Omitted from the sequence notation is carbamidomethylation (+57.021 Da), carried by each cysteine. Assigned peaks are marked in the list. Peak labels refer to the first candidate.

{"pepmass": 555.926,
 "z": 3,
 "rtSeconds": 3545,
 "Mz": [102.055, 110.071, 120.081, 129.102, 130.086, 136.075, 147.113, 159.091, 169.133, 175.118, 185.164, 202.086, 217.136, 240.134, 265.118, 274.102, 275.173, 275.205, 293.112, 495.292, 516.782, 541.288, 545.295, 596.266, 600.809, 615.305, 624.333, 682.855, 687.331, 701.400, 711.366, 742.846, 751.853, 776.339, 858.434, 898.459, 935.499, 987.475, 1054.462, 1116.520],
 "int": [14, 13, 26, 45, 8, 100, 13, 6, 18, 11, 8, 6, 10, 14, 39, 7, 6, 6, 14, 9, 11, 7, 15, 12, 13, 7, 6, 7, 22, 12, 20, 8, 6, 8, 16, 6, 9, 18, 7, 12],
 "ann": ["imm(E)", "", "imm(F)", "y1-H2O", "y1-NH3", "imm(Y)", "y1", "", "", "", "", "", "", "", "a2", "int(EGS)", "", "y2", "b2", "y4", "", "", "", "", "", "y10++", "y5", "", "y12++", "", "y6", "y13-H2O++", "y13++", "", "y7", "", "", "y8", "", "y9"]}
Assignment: YEGSLEEFSEGYKK [99%]
Modifications: none
Calculated monoisotopic mass: 1664.7570 Da
Backbone bonds with an ion: 11 of 13
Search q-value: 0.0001
Stretches of unproven order: G3-S4, G11-Y12

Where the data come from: The sample is from Marchantia polymorpha. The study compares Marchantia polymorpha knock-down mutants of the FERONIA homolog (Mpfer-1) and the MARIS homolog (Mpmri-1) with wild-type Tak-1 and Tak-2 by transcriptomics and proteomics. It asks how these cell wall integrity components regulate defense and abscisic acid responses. Sample conditions: run type: fraction series; material: thallus with rhizoids; pooled conditions: Tak-1, Tak-2, Mpfer-1, Mpmri-1; extract: strong cation exchange fractionation; fraction: SCX fraction 7. The proteins were cleaved with trypsin. Note that the data were acquired on Q Exactive Plus with HCD fragmentation.